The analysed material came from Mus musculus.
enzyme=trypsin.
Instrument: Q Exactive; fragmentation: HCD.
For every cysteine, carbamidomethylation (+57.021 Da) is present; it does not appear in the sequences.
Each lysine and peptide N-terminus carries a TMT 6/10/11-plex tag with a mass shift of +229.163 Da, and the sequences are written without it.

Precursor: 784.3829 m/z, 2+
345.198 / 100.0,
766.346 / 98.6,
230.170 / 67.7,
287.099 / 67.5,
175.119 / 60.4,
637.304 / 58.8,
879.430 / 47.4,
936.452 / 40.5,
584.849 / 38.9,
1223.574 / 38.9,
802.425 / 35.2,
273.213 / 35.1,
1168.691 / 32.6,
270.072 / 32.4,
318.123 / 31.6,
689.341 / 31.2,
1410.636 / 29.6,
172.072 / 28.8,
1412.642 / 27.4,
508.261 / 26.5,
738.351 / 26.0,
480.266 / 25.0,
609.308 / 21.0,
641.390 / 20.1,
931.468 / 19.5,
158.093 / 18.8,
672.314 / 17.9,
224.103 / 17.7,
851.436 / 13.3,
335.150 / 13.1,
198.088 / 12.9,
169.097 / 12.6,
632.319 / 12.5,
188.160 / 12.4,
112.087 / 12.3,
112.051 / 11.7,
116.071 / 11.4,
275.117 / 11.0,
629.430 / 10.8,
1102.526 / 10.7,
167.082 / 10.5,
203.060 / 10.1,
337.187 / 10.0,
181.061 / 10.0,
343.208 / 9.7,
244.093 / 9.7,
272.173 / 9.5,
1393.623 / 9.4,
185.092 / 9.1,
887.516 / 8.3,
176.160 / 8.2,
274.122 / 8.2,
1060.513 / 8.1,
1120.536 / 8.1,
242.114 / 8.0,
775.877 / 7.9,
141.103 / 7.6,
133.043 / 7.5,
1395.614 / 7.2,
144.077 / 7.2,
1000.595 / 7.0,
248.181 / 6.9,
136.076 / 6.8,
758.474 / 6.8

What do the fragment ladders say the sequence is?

The precursor appears at m/z 784.3829 with charge 2+; its neutral mass is 1566.751 Da.

y-ion series, C-terminus onward, starting at 19.018 (water plus a proton):
y1 175.119: +156.101 = R
y2 335.150: +160.031 = C(+57.02)
y? 632.319: +297.169 = an unread stretch
y? 689.341: +57.022 = G
y? 802.425: +113.084 = L/I
y? 931.468: +129.043 = E
y? 1060.513: +129.045 = E
y? 1223.574: +163.061 = Y
MH+ minus the last y ion: 344.18 = D with the terminal +229.16

b series, read from the N-terminus, starting from a proton (1.007):
b1 345.198: +344.191 = D with the terminal +229.16
b2 508.261: +163.063 = Y
b3 637.304: +129.043 = E
b4 766.346: +129.042 = E
b5 879.430: +113.084 = L/I
b6 936.452: +57.022 = G
b8 1120.536: +184.084 = a gap that fits P + S (order open)
Delta (MH+ - H2O - last b): 429.21 = an unread stretch

Given the precursor mass, the b ion at 1120.536 and the y ion at 335.150 break bonds that are 113.08 apart: L/I

These steps get as far as DYEELG[184.084]LCR, leaving the gaps open. Leu and Ile weigh the same, so both are written L.

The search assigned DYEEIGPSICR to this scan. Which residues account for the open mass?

- PS: calculated 184.085, observed 184.084
Whole peptide: calculated 1566.755 Da, measured 1566.751.

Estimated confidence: very strong, 99%
What each peak is: 112.09: R-NH3 immonium, 133.04: C(cam) immonium, 136.08: Y immonium, 158.09: y1-NH3+, 167.08: internal-PS-H2O, 175.12: y1+, 185.09: internal-PS, 224.10: internal-GPS-H2O, 230.17: tag ion, 242.11: internal-GPS, 274.12: internal-IC, 318.12: y2-NH3+, 335.15: y2+, 345.20: b1+, 480.27: a2+, 508.26: b2+, 609.31: a3+, 632.32: y5+, 637.30: b3+, 672.31: y6-NH3+, 689.34: y6+, 738.35: a4+, 766.35: b4+, 775.88: prec-NH3++, 802.43: y7+, 851.44: a5+, 879.43: b5+, 931.47: y8+, 936.45: b6+, 1060.51: y9+, 1102.53: b8-H2O+, 1120.54: b8+, 1223.57: y10+